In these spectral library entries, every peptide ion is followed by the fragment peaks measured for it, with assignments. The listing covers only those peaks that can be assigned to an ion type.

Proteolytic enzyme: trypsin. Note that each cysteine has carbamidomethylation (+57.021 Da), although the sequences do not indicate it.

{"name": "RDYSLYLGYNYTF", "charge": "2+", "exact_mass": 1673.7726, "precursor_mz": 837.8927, "mass": [120.081, 136.076, 166.086, 265.117, 267.134, 335.135, 635.317, 798.381, 911.460, 968.486, 1245.580], "ab": [0.350, 1.000, 0.166, 0.082, 0.142, 0.078, 0.149, 0.391, 0.149, 0.274, 0.258], "assignment": ["F immonium", "Y immonium", "y1", "int(YT)", "y2", "int(GYN)", "b5", "b6", "b7", "b8", "b10"]}
Probability: 0.99

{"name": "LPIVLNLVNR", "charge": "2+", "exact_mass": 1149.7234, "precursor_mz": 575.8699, "mass": [86.097, 175.119, 183.149, 185.165, 211.144, 213.160, 228.135, 289.161, 310.213, 324.227, 327.204, 388.230, 395.301, 423.298, 501.314, 598.330, 615.358, 728.441, 827.509, 940.594, 1037.640], "ab": [0.726, 0.077, 0.949, 0.067, 1.000, 0.033, 0.021, 0.031, 0.278, 0.175, 0.021, 0.109, 0.082, 0.146, 0.119, 0.023, 0.449, 0.627, 0.854, 0.346, 0.084], "assignment": ["L/I immonium", "y1", "a2", "int(IV-CO)", "b2", "int(IV)", "int(LN)", "y2", "int(PIV)", "b3", "int(VLN)", "y3", "a4", "b4", "y4", "y5-NH3", "y5", "y6", "y7", "y8", "y9"]}
Probability: 0.99

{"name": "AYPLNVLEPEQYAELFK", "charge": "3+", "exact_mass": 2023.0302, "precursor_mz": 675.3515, "mass": [147.113, 183.149, 186.124, 199.107, 201.087, 207.113, 209.092, 211.144, 214.119, 227.102, 228.133, 235.107, 243.134, 258.108, 276.171, 294.181, 314.171, 325.187, 327.201, 355.160, 364.149, 407.268, 424.255, 477.233, 518.224, 518.293, 536.309, 537.338, 559.290, 562.787, 589.261, 607.344, 641.328, 658.351, 666.381, 718.305, 770.409, 880.456, 881.440, 898.464, 1009.497, 1027.505, 1124.562, 1235.594, 1253.605, 1254.588, 1366.694], "ab": [0.258, 0.290, 0.155, 0.382, 0.081, 1.000, 0.099, 0.285, 0.149, 0.502, 0.040, 0.258, 0.143, 0.040, 0.043, 0.396, 0.108, 0.881, 0.141, 0.350, 0.107, 0.230, 0.717, 0.093, 0.072, 0.043, 0.186, 0.218, 0.104, 0.088, 0.040, 0.393, 0.076, 0.251, 0.301, 0.161, 0.506, 0.072, 0.232, 0.389, 0.075, 0.241, 0.599, 0.080, 0.106, 0.129, 0.104], "assignment": ["y1", "int(PL-CO)", "int(NV-CO)", "int(EP-CO)", "int(AE)", "a2", "int(EP-H2O)", "int(PL)", "int(NV)", "int(EP)", "int(LN)", "b2", "int(LE)", "int(EQ)", "y2-H2O", "y2", "int(AEL)", "int(PLN)", "int(LNV)", "int(PEQ)", "int(YAE)", "y3", "int(PLNV)", "int(YAEL)", "int(PEQY)", "y4-H2O", "y4", "int(PLNVL)", "b5", "y9(2+)", "int(PEQYA)", "y5", "b6-NH3", "b6", "int(PLNVLE)", "int(PEQYAE)", "y6", "y7-H2O", "y7-NH3", "y7", "y8-H2O", "y8", "y9", "y10-H2O", "y10", "y10 M+1", "y11"]}
Probability: 0.99

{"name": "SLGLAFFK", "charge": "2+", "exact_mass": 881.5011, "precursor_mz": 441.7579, "mass": [84.081, 86.096, 120.081, 129.102, 130.086, 143.118, 147.113, 171.113, 173.128, 201.123, 219.114, 242.150, 258.144, 276.171, 294.181, 389.219, 512.282, 682.393], "ab": [0.041, 0.330, 0.088, 0.056, 0.036, 0.028, 0.065, 0.043, 1.000, 0.119, 0.012, 0.125, 0.038, 0.028, 0.138, 0.011, 0.044, 0.138], "assignment": ["K-NH3 immonium", "L/I immonium", "F immonium", "y1-H2O", "y1-NH3", "int(LG-CO)", "y1", "int(LG)", "a2", "b2", "int(AF)", "int(GLA)", "b3", "y2-H2O", "y2", "int(GLAF)", "y4", "y6"]}
Probability: 0.99